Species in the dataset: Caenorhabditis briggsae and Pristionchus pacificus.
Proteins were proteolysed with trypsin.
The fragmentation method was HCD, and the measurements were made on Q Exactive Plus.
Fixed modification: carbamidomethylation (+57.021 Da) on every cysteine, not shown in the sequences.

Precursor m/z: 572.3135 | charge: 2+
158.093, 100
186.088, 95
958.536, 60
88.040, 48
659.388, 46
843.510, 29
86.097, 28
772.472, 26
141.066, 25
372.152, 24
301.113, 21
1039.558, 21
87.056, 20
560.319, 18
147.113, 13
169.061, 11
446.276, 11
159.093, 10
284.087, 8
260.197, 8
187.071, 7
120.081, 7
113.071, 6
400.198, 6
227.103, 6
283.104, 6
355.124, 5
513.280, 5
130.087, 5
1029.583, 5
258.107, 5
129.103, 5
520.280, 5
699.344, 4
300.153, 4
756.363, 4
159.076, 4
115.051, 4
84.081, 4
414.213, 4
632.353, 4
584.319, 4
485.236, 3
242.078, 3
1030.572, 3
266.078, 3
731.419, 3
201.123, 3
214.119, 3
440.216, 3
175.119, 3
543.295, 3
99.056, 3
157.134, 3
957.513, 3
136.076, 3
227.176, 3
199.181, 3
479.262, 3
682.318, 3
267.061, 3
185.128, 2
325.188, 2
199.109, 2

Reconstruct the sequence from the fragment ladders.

For the precursor at m/z 572.3135 in charge state 2+, the neutral mass is 1142.612 Da.

y series, C-terminal end first, starting from the mass of water plus a proton (19.018):
y1 147.113: +128.095 = K
y2 260.197: +113.084 = L/I
y3 446.276: +186.079 = W
y4 560.319: +114.043 = N
y5 659.388: +99.069 = V
y6 772.472: +113.084 = L/I
y7 843.510: +71.038 = A
y8 958.536: +115.026 = D
y9 1029.583: +71.047 = A
Difference between MH+ and the last y ion: 114.04 = N

Series: b; read from: N-terminus; start: a proton (1.007):
b2 186.088: +185.081 = tentatively A + N, or G + Q, order unknown
b3 301.113: +115.025 = D
b4 372.152: +71.039 = A
b5 485.236: +113.084 = L/I

This spectrum was matched to NADAIVNWLK, which has a computed mass of 1142.608 Da. The steps do not tell L from I, so the letters chosen there are not shown by the ladders.

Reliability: firm
Peak labels:
mz,ion
147.113,y1
260.197,y2
446.276,y3
560.319,y4
659.388,y5
772.472,y6
843.510,y7
958.536,y8
1029.583,y9
186.088,b2
301.113,b3
372.152,b4
485.236,b5
129.103,y1-H2O
130.087,y1-NH3
543.295,y4-NH3
169.061,b2-NH3
283.104,b3-H2O
284.087,b3-NH3
355.124,b4-NH3
87.056,a1
158.093,a2
157.134,int AI-CO
159.076,int AD-CO
185.128,int AI
187.071,int AD
214.119,int VN
258.107,int ADA
400.198,int VNW
414.213,int NWL
513.280,int IVNW
84.081,Imm-K-NH3
86.097,Imm-L/I
88.040,Imm-D
159.093,Imm-W